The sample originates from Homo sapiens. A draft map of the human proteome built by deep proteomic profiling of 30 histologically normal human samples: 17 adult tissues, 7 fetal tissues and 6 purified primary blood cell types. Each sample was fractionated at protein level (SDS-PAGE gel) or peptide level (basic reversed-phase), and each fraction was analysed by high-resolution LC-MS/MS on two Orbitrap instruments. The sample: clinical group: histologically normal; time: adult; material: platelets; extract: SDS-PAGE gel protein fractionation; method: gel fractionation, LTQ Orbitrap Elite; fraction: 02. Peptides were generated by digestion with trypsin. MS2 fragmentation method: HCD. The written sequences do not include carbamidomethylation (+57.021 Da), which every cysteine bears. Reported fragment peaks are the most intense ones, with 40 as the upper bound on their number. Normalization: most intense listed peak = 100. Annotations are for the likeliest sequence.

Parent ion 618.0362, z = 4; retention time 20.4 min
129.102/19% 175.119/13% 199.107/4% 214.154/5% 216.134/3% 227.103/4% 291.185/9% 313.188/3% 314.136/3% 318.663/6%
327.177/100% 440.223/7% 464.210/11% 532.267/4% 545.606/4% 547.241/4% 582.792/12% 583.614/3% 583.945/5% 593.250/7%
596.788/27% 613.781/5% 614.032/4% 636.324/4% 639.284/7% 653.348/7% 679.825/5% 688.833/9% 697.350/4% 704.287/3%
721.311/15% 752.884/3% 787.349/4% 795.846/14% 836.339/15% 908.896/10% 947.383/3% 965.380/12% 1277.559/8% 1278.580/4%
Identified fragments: {"y1": 175.119, "internal-PE-CO": 199.107, "internal-SK": 216.134, "internal-PE": 227.103, "internal-PSK": 313.188, "internal-EPS": 314.136, "b6-NH3++": 318.663, "b6++": 327.177, "b8++": 440.223, "y4": 464.210, "b10++": 532.267, "y9++": 547.241, "b16+++": 583.614, "b16+++ isotope": 583.945, "y5": 593.250, "b11++": 596.788, "p-NH3++++": 613.781, "p-NH3++++ isotope": 614.032, "b6-NH3": 636.324, "y11++": 639.284, "b6": 653.348, "b13-H2O++": 679.825, "b13++": 688.833, "y6-NH3": 704.287, "y6": 721.311, "b14++": 752.884, "y14++": 795.846, "y7": 836.339, "y16++": 908.896, "y8": 965.380, "y11": 1277.559}
Proposed sequence: RAGRPDPEPSEPSKEDQESSDR (99%)
Mods: none
Theoretical neutral mass: 2468.1164 Da
Protein's organism: Homo sapiens
Observed mass: 2468.116 Da